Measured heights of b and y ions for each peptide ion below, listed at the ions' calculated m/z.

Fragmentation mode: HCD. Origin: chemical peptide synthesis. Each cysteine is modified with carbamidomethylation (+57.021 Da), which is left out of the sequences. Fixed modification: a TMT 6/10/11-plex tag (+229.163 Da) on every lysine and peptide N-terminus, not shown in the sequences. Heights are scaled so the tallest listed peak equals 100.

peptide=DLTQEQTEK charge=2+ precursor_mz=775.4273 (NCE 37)
345.197	100	b1
376.276	66	y1
458.281	38	b2
505.318	27	y2
559.329	37	b3
606.366	24	y3
687.387	32	b4
734.425	23	y4
816.430	46	b5
863.467	23	y5
944.489	31	b6
991.526	23	y6
1045.536	18	b7
1092.573	37	y7
1174.579	24	b8
1205.657	27	y8

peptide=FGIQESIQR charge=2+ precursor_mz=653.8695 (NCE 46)
175.119	96	y1
303.178	16	y2
377.239	34	b1
416.262	9	y3
434.260	100	b2
503.294	35	y4
547.344	91	b3
632.336	7	y5
675.403	60	b4
760.395	7	y6
804.445	44	b5
873.479	14	y7
891.477	20	b6
930.500	15	y8

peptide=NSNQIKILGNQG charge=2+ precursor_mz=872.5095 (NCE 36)
204.098	5	y2
318.141	3	y3
344.213	27	b1
431.245	14	b2
545.288	17	b3
572.348	100	b6++
628.890	85	b7++
673.347	35	b4
685.432	62	b8++
713.943	27	b9++
770.964	45	b10++
786.431	32	b5
834.994	24	b11++
958.588	22	y7
1071.672	11	y8
1143.689	13	b6
1256.773	7	b7
1313.774	6	y10
1369.857	4	b8
1400.806	5	y11